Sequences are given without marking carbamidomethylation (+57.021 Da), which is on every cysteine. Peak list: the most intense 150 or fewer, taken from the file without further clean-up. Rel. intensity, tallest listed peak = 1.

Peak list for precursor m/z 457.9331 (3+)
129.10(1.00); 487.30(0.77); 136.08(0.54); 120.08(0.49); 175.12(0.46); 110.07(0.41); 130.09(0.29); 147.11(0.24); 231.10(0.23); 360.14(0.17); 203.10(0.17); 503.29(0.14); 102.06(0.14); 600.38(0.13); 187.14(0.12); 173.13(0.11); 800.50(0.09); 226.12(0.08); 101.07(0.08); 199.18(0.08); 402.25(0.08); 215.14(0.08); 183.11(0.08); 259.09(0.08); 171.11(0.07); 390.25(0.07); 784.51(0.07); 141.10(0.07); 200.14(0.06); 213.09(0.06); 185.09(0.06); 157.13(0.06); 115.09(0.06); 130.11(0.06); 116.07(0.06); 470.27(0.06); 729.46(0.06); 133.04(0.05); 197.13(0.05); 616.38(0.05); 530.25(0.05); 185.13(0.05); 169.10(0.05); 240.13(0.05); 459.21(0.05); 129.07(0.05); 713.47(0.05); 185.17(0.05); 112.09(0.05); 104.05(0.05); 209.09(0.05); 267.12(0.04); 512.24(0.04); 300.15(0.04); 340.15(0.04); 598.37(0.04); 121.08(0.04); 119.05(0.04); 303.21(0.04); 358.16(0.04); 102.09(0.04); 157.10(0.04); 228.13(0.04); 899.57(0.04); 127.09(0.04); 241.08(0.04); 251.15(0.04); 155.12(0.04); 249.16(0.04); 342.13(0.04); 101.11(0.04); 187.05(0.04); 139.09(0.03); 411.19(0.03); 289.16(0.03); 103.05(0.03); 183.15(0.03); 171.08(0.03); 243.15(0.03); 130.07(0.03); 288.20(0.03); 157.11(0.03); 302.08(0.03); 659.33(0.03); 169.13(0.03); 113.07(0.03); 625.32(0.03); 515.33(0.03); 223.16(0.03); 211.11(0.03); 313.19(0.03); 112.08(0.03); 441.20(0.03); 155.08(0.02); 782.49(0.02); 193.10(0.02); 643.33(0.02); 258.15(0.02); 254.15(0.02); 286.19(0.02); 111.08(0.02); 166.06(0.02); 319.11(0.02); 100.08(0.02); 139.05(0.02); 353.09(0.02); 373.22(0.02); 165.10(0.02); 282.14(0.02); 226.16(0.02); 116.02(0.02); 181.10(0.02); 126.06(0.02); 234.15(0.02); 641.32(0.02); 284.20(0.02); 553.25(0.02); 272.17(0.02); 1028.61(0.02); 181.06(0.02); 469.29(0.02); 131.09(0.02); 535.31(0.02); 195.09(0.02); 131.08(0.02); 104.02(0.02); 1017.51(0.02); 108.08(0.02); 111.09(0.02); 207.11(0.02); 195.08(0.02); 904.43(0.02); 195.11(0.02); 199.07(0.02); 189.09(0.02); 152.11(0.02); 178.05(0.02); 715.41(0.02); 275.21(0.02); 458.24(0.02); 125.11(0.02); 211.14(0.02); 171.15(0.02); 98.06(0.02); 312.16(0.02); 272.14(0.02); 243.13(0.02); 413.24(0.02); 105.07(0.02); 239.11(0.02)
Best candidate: ITEEVAIIP[Oxidation]SKR
Posterior probability: 0.40
Alternative assignments: none
Peak annotations: 101.11 -> K immonium | 102.06 -> E immonium | 112.09 -> R-NH3 immonium | 157.11 -> y1-H2O+ | 175.12 -> y1+ | 187.14 -> a2+ | 197.13 -> b2-H2O+ | 215.14 -> b2+ | 243.15 -> y4-H2O++ | 286.19 -> y2-NH3+ | 303.21 -> y2+ | 373.22 -> y3-NH3+ | 390.25 -> y3+ | 503.29 -> y4+ | 598.37 -> y5-H2O+ | 616.38 -> y5+ | 625.32 -> b6-H2O+ | 643.33 -> b6+ | 729.46 -> y6+ | 782.49 -> y7-H2O+ | 800.50 -> y7+ | 899.57 -> y8+ | 1028.61 -> y9+

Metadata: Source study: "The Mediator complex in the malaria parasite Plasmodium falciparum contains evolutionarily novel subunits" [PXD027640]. In terms of species, the sample is from Plasmodium falciparum 3D7. Sample details: strain: 3D7; genotype: PfMed31 HA-tagged; treatment: bait: PfMed31-HA. Proteins were subjected to digestion with trypsin. Acquisition was done on Q Exactive.